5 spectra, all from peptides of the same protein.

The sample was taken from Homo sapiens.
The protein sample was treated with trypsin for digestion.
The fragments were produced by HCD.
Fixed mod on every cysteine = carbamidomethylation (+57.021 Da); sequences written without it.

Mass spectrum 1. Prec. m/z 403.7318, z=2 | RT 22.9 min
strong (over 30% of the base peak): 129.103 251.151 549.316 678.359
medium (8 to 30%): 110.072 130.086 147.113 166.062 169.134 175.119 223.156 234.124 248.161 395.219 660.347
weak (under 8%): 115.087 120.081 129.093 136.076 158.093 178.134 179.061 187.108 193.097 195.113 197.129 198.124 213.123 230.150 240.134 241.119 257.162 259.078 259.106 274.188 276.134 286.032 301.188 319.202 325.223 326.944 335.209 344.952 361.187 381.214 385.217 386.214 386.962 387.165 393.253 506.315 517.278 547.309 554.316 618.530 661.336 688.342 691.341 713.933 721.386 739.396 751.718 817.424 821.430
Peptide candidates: {"KEFQVR": 0.95}
Annotation:
120.081 → imm. F
158.093 → y1-NH3
175.119 → y1
230.150 → a2
240.134 → b2-H2O
241.119 → b2-NH3
257.162 → y2-NH3
274.188 → y2
276.134 → int FQ
385.217 → y3-NH3
395.219 → p-NH3++
549.316 → y4
660.347 → y5-H2O
661.336 → y5-NH3
678.359 → y5

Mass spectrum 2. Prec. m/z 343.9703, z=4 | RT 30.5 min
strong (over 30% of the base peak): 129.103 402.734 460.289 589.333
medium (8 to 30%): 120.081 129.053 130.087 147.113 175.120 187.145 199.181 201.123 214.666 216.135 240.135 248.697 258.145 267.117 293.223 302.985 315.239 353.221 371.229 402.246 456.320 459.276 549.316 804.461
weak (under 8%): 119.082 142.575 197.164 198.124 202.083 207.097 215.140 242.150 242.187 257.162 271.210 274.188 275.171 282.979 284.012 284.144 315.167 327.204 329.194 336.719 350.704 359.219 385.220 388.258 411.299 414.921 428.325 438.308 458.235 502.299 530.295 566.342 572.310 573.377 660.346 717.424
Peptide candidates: {"IKTLLSKSNLQK": 0.99}
Annotation:
129.103 → y1-H2O
130.087 → y1-NH3
147.113 → y1
242.187 → b2
257.162 → y2-H2O
258.145 → y2-NH3
275.171 → y2
315.167 → int SNL
315.239 → a3
350.704 → y6-NH3++
359.219 → y6++
371.229 → y3-NH3
388.258 → y3
402.734 → y7++
428.325 → a4
438.308 → b4-H2O
456.320 → b4
459.276 → y8++
502.299 → y4
566.342 → y10++
572.310 → y5-NH3
589.333 → y5
717.424 → y6
804.461 → y7

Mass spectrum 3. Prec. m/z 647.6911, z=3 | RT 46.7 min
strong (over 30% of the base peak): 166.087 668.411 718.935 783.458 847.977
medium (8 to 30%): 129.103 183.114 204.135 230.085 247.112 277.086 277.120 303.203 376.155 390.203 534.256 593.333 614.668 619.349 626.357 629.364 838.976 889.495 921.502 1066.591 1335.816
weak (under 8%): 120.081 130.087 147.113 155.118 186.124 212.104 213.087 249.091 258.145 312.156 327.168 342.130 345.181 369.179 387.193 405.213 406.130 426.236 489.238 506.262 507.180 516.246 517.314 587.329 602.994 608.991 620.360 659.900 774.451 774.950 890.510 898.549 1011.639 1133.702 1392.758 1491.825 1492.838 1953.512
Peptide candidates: {"VM(ox)EETPNILRIPTQVGK": 0.99}
Annotation:
129.103 → y1-H2O
130.087 → y1-NH3
147.113 → y1
183.114 → b2-CH4SO
186.124 → y2-H2O
204.135 → y2
212.104 → int PN
247.112 → b2
249.091 → int M(ox)E-CO
258.145 → y5-NH3++
277.086 → int M(ox)E
303.203 → y3
312.156 → b3-CH4SO
327.168 → int PTQ
376.155 → b3
406.130 → int M(ox)EE
426.236 → int TPNI
507.180 → int M(ox)EET
614.668 → y16+++
626.357 → p-CH4SO+++
629.364 → y6
659.900 → y12-NH3++
668.411 → y12++
718.935 → y13++
774.451 → y14-H2O++
774.950 → y14-NH3++
783.458 → y14++
838.976 → y15-H2O++
847.977 → y15++
889.495 → y16-CH4SO++
898.549 → y8
921.502 → y16++
1011.639 → y9
1335.816 → y12

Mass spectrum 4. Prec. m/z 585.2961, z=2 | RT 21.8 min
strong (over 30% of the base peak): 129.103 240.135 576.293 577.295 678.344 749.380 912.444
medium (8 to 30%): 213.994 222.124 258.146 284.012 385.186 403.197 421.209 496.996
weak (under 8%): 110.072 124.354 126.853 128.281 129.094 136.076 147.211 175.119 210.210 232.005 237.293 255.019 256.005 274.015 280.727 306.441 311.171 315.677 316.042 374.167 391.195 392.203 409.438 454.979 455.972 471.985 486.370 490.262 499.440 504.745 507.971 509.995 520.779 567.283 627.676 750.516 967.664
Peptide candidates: {"EKYATSVSER": 0.99}
Annotation:
136.076 → imm. Y
175.119 → y1
240.135 → b2-H2O
258.146 → b2
374.167 → y3-NH3
391.195 → y3
403.197 → b3-H2O
421.209 → b3
490.262 → y4
520.779 → y9++
576.293 → p-H2O++
577.295 → y5
678.344 → y6
749.380 → y7
912.444 → y8

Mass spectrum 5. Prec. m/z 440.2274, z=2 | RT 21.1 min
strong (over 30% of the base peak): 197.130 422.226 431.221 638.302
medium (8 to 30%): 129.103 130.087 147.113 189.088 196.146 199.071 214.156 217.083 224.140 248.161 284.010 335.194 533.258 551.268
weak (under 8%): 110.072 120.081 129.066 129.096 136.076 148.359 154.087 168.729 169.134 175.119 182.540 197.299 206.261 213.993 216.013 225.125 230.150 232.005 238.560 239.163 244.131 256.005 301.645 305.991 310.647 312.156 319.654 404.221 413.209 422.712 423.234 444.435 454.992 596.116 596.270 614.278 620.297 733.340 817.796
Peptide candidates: {"QLSESSTK": 0.99}
Annotation:
129.103 → y1-H2O
130.087 → y1-NH3
147.113 → y1
189.088 → int ST
199.071 → int SE-H2O
214.156 → a2
217.083 → int SE
224.140 → b2-H2O
225.125 → b2-NH3
230.150 → y2-H2O
248.161 → y2
310.647 → y6-H2O++
312.156 → b3-NH3
319.654 → y6++
335.194 → y3
422.226 → y4
431.221 → p-H2O++
533.258 → y5-H2O
551.268 → y5
614.278 → b6-H2O
638.302 → y6
733.340 → b7

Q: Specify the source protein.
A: Rab11 family-interacting protein 1 (RAB11FIP1, Q6WKZ4).

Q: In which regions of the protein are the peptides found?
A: EKYATSVSER (50-59), IKTLLSKSNLQK (217-228), QLSESSTK (380-387), KEFQVR (1244-1249), VMEETPNILRIPTQVGK (1262-1278).

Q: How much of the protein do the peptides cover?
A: covered=53; length=1283 residues; coverage=4%